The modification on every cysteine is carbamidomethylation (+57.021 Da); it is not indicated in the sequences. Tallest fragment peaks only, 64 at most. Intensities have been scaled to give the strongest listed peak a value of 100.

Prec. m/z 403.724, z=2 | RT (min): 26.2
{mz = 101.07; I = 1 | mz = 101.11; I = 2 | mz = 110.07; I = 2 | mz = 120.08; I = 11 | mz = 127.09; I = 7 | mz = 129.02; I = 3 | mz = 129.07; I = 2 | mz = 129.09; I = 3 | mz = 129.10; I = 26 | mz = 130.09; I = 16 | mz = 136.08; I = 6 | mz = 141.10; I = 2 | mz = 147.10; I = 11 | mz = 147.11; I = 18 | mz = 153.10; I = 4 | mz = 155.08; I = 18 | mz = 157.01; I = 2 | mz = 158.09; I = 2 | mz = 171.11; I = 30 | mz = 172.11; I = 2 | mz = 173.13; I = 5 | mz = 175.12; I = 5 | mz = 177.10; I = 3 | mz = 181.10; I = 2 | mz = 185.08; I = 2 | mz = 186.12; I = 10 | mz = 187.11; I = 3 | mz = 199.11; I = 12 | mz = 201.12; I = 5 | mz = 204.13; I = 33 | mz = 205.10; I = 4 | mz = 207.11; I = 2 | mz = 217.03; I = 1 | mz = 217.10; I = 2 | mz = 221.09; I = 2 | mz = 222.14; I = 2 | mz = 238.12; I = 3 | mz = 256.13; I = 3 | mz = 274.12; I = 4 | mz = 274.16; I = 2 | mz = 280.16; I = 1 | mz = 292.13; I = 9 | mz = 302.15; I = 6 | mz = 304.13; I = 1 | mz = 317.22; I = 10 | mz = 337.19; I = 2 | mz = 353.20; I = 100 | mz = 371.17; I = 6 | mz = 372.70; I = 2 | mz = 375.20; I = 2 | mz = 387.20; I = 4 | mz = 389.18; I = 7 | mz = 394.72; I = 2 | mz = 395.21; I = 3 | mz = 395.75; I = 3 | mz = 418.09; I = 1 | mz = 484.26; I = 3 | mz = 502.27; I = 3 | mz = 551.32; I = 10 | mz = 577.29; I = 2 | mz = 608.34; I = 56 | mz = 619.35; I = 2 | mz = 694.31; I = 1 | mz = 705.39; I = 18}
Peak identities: {"y1": 147.11, "y2": 204.13, "y3": 317.22, "y5": 551.32, "y6": 608.34, "y7": 705.39, "y7^2+": 353.20, "b2": 199.11, "b3": 256.13, "y1-H2O": 129.10, "y1-NH3": 130.09, "y2-H2O": 186.12, "y2-NH3": 187.11, "b2-H2O": 181.10, "b3-H2O": 238.12, "a2": 171.11, "precursor-H2O^2+": 394.72, "precursor-NH3^2+": 395.21, "int. PG-CO": 127.09, "int. PG": 155.08, "int. SI-CO": 173.13, "int. GF-CO": 177.10, "int. SI": 201.12, "int. GF": 205.10, "int. GFS-H2O": 274.12, "int. GFS": 292.13, "int. PGF": 302.15, "int. PGFS": 389.18, "int. PGFSI": 502.27, "imm K": 101.11, "imm F": 120.08}
Leading candidate: TPGFSIGK
How sure: 99%
Modifications: none
Explained intensity: 83%
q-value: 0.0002
Neutral mass: 805.433 Da
Residues whose order the peaks leave open: F4-S5

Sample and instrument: enzyme=trypsin. For these measurements the instrument was Q Exactive HF and fragmentation was done by HCD.